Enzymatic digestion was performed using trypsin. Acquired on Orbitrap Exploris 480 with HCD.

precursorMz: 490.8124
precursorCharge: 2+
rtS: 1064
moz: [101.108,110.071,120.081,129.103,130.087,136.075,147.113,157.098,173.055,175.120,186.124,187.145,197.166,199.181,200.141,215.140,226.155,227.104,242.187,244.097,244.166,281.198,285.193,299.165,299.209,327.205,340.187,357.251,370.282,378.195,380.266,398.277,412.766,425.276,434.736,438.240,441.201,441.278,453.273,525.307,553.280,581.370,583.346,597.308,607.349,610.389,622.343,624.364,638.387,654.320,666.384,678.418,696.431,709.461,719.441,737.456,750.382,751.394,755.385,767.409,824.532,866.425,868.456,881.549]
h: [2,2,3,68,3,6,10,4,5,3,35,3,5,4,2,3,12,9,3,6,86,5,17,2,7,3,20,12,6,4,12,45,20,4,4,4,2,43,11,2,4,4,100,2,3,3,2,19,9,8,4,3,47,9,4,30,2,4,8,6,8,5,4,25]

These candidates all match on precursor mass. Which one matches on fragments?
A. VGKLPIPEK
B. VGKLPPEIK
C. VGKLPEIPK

Choice C, VGKLPEIPK. Match counts for b and y ions: 10 for A, 10 for B and 13 for C.

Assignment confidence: near certain
Ion assignments: imm(K) (101.108); a2 (129.103); y1-17 (130.087); y1 (147.113); b2 (157.098); internal GK (186.124); y2-18 (226.155); internal PE (227.104); internal KL (242.187); y2 (244.166); b3 (285.193); internal GKL (299.209); internal LPE (340.187); y3 (357.251); a4 (370.282); b4-18 (380.266); b4 (398.277); y7^2 (412.766); y8^2 (441.278); internal LPEI (453.273); y5 (583.346); b6-17 (607.349); y6-18 (678.418); y6 (696.431); a7 (709.461); b7-18 (719.441); b7 (737.456); y7 (824.532); y8 (881.549)